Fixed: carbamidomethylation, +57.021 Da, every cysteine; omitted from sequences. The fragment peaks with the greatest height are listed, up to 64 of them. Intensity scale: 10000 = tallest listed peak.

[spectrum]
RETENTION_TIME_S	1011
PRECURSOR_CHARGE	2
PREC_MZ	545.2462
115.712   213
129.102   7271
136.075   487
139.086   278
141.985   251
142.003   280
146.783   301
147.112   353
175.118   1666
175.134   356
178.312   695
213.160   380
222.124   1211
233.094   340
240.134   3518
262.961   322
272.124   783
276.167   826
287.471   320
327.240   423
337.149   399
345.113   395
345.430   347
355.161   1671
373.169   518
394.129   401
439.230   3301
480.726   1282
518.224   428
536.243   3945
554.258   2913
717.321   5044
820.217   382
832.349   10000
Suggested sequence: EKDYDYTR
Conf.: 0.99
PTMs: none; Molecular formula: C47H68N12O18; Calculated monoisotopic mass: 1088.4775 Da; Precursor mass error: +0.4 ppm; Share of listed intensity explained: 62%; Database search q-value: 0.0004; Residues the ladder does not order: none
Explained peaks: y1 175.118 | y2 276.167 | y3 439.230 | y4 554.258 | y5 717.321 | y6 832.349 | y7(2+) 480.726 | b3 373.169 | b2-H2O 240.134 | b3-H2O 355.161 | b4-H2O 518.224 | Imm-Y 136.075

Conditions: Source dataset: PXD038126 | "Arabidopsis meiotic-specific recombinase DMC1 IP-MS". Sample organism: Arabidopsis thaliana. The study searched for regulators of the meiotic recombinase DMC1 stability in Arabidopsis by anti-FLAG immunoprecipitation-mass spectrometry of DMC1-FLAG transgenic plants, with empty-vector (FLAG) plants used to remove background interactors. Candidate interactors were analysed for GO enrichment and DMC1 ubiquitination sites were mapped. The sample: treatment: anti-FLAG immunoprecipitation. Proteins were proteolysed with trypsin. Precursors were fragmented using HCD; instrument: Orbitrap Fusion Lumos.